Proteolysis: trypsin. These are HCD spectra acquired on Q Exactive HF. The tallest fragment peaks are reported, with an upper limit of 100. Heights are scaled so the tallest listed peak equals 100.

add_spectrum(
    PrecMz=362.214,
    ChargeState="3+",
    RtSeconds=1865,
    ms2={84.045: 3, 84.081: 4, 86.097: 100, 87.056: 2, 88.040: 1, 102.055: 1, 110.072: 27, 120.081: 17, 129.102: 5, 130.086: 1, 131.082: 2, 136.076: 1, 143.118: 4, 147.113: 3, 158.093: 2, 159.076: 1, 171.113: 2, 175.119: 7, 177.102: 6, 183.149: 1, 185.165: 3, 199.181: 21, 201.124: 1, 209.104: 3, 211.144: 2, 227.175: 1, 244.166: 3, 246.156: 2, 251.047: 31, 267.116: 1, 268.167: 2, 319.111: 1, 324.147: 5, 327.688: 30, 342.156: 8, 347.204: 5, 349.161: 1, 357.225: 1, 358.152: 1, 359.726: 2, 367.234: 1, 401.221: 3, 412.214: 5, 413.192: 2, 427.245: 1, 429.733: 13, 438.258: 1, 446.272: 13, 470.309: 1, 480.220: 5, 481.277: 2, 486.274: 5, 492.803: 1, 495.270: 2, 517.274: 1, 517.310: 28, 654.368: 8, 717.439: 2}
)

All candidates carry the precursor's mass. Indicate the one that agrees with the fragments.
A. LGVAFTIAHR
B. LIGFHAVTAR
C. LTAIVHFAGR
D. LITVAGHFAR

B fits best.

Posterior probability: 99%
Fragment matches: {"86.097": "imm. L/I", "327.688": "y6 2+", "517.310": "y5", "110.072": "imm. H", "199.181": "a2", "120.081": "imm. F", "429.733": "y8 2+", "446.272": "y4", "342.156": "GFH internal", "654.368": "y6", "175.119": "y1", "486.274": "y9 2+", "347.204": "y3", "143.118": "IG-CO internal", "209.104": "HA internal", "401.221": "y7 2+", "171.113": "IG internal", "413.192": "GFHA internal", "246.156": "y2", "158.093": "y1-NH3", "201.124": "VT internal", "227.175": "b2"}